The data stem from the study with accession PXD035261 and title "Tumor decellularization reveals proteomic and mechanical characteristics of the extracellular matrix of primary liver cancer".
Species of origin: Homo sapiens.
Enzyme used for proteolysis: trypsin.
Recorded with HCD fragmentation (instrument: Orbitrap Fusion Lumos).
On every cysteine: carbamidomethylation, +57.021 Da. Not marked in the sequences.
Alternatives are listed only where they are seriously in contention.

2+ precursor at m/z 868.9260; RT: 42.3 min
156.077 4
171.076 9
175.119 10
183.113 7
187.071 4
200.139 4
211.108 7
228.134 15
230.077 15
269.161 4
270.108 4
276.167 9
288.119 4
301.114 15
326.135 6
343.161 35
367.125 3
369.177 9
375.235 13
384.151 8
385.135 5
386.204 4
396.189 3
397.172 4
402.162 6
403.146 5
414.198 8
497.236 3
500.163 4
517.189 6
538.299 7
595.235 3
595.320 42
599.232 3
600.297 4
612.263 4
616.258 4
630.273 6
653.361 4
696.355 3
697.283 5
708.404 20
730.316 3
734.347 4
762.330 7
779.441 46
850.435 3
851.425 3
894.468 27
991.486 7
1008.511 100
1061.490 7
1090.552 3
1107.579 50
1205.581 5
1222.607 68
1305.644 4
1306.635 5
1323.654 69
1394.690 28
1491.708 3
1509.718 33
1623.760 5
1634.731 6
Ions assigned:
y1	175.12
y2	276.17
y3	375.24
y4	538.30
y5	595.32
y6	708.40
y7	779.44
y8	894.47
y9	1008.51
y10	1107.58
y11	1222.61
y12	1323.65
y13	1394.69
y14	1509.72
y15	1623.76
b2	228.13
b3	343.16
b4	414.20
b6	630.27
y9-NH3	991.49
y10-NH3	1090.55
y11-NH3	1205.58
y12-H2O	1305.64
y12-NH3	1306.64
y14-H2O	1491.71
b2-NH3	211.11
b3-NH3	326.14
b4-H2O	396.19
b4-NH3	397.17
b5-H2O	497.24
b6-H2O	612.26
a2	200.14
a4	386.20
internal DA	187.07
internal ND	230.08
internal DAT-H2O	270.11
internal DAT	288.12
internal NDA	301.11
internal NDAT	402.16
internal DATD	403.15
Rank 1: INDATDVNDALGYVTR
Match confidence: almost certain, 99%
Modifications: none
Molecular formula: C73H117N21O28
Calculated mass: 1735.8377 Da
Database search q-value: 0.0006
Protein: Collagen alpha-1(VI) chain (COL6A1, P12109)
Organism: Homo sapiens
Observed mass: 1735.837 Da
Specificity: one end was not made by the enzyme
Residues the ladder does not order: none